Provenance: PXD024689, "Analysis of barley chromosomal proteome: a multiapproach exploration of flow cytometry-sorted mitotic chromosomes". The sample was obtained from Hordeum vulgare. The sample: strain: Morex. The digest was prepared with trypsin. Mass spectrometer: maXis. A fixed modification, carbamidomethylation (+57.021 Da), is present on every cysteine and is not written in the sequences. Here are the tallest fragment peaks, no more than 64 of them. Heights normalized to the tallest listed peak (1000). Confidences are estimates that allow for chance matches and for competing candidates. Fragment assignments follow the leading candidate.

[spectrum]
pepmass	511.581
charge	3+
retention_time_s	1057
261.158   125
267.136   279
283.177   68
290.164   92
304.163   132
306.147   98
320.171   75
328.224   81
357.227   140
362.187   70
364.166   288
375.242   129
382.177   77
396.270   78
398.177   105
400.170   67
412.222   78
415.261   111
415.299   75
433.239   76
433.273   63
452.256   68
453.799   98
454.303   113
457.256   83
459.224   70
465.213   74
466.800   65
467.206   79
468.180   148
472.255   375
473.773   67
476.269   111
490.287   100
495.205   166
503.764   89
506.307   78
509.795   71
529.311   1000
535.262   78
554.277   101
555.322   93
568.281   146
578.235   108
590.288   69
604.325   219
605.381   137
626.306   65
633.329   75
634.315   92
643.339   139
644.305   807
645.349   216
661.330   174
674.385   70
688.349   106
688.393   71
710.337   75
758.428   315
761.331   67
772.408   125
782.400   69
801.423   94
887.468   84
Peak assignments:
- 267.136: y2 +TF
- 398.177: y3 +M
- 761.331: y6 +PHE
- 357.227: b3 +SLR
- 472.255: b4 +D
- 644.305: b6 +GD
- 772.408: b7 +K
- 503.764: b9^2 +PH
- 568.281: b10^2 +E
- 364.166: int. PHE
- 495.205: int. PHEM
What it could be: {"SLRDGDKPHEMTF": 0.99}
Modifications: none
Theoretical neutral mass: 1531.7089 Da
Explained intensity: 30%
Measured neutral mass: 1531.721 Da
Peptide ends: one end was not made by the enzyme
Order not fixed by the main ion series: S1-R3, G5-D6, P8-H9, T12-F13